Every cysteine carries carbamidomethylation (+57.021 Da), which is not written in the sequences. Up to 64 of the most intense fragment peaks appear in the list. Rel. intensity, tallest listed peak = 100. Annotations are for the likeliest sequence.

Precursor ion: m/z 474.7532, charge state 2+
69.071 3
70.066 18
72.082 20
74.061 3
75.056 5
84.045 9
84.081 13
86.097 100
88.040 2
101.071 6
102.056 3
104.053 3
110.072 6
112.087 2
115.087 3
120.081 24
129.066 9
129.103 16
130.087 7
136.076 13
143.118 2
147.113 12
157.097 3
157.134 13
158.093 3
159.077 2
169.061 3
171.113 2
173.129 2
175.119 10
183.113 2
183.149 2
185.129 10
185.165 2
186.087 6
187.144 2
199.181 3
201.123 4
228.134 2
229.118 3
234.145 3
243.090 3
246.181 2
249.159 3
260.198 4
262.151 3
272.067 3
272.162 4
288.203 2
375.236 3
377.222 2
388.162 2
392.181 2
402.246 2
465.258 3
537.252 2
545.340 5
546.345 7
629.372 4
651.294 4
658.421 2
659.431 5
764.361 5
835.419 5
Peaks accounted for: 147.113 (y1), 246.181 (y2), 377.222 (y3), 537.252 (y4), 651.294 (y5), 835.419 (y7), 185.129 (b2), 129.103 (y1-H2O), 130.087 (y1-NH3), 157.134 (a2), 228.134 (int. LN), 388.162 (int. LNC), 72.082 (imm V), 84.081 (imm K-NH3), 86.097 (imm L/I), 104.053 (imm M)
ID: IALNCMVK [high]
Mods: only the fixed ones | Molecular formula: C40H73N11O11S2 | Mass error: -1.5 ppm | Bonds covered: 7 of 7 | Protein match: Integrator complex subunit 7 (INTS7, Q9NVH2) | Organism: Homo sapiens

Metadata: The sample material stems from Homo sapiens. The sample: material: cell line; strain: OVCAR3. The protease used was trypsin. Fragmentation method: HCD.